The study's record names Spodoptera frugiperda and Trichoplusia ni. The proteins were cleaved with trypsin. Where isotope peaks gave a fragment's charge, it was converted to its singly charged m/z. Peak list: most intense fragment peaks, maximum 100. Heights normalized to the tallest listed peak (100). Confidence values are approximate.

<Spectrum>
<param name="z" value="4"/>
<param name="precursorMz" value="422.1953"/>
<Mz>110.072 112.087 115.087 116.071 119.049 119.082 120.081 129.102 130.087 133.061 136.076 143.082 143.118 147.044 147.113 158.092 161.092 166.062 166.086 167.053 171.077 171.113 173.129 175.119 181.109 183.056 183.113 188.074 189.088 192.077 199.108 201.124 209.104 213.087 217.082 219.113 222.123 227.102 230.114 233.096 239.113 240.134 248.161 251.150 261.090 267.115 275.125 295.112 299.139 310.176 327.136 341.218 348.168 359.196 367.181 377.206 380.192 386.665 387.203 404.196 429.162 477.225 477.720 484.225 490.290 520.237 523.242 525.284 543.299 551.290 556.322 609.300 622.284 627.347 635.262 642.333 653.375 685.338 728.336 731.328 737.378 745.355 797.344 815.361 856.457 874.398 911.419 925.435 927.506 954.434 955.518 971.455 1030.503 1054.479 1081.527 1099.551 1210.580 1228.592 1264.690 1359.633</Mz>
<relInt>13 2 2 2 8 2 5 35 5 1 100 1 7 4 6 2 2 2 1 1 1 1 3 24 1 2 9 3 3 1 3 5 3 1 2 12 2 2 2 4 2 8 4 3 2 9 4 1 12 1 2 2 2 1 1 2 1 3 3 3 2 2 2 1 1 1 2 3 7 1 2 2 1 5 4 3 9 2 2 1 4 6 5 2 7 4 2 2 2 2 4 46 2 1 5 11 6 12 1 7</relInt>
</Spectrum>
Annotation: 175.12 [y1 +R]; 387.20 [y3 +PD]; 543.30 [y4 +R]; 745.36 [y6 +SD]; 874.40 [y7 +E]; 971.46 [y8 +P]; 1099.55 [y9 +K]; 367.18 [y9(3+)]; 1228.59 [y10 +E]; 1359.63 [y11 +M]; 327.14 [b2 +YY]; 158.09 [y1-NH3]; 525.28 [y4-H2O]; 728.34 [y6-NH3]; 954.43 [y8-NH3]; 477.23 [y8-H2O(2+)]; 477.72 [y8-NH3(2+)]; 1081.53 [y9-H2O]; 1210.58 [y10-H2O]; 299.14 [a2]; 189.09 [internal-ES-CO]; 199.11 [internal-PE-CO]; 213.09 [internal-PD]; 217.08 [internal-ES]; 227.10 [internal-PE]; 233.10 [internal-ME-CO]; 261.09 [internal-ME]; 267.12 [internal-YM-CO]; 295.11 [internal-YM]; 429.16 [internal-PESD]; 112.09 [immonium R-NH3]; 136.08 [immonium Y]
First choice: YYMEKPESDRPDR
Confidence: 0.99
Formula: C72H108N20O25S | Matched intensity: 54% | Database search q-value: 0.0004 | Observed mass: 1684.752 Da